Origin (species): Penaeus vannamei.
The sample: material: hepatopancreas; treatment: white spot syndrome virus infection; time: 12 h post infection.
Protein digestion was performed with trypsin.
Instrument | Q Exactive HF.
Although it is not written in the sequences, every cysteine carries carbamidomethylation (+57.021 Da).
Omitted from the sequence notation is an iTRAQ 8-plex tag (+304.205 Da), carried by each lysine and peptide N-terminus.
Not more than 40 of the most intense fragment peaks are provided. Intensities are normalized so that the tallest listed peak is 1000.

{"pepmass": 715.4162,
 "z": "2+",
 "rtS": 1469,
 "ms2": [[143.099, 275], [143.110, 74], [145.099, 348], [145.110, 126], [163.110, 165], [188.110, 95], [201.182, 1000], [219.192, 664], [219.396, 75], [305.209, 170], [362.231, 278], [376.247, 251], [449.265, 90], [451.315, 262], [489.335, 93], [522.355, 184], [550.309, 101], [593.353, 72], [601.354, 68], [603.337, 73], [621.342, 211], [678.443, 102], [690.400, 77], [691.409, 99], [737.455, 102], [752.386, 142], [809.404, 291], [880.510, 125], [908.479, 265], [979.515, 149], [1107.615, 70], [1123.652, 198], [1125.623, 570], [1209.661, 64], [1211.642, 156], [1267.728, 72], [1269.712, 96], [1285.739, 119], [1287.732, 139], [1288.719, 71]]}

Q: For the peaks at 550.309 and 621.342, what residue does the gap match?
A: The interval measures 71.033 and matches alanine (A), residue mass 71.037.

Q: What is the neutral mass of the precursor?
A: The expression (m/z − 1.00728) × 2 evaluates to 1428.818 Da.

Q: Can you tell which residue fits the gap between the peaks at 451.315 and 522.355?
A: For a gap of 71.040, the match is alanine (A), with residue mass 71.037.

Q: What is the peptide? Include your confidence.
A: GSTAMGVAK
Probability: 99%
Other contenders: none found

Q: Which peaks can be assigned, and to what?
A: whole tag 305.209 | b1 362.231 | b2 449.265 | y1 451.315 | y2 522.355 | b3 550.309 | a4 593.353 | b4-H2O 603.337 | b4 621.342 | y4 678.443 | b5 752.386 | b6 809.404 | y6 880.510 | b7 908.479 | b8 979.515

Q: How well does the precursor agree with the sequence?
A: The calculated m/z equals 715.4183; accordingly, the error equals -2.9 ppm.

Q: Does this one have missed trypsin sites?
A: No site was missed.

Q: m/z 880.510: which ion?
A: Ion y6 is the peak at m/z 880.510: the last 6 residues (AMGVAK), charge 1+.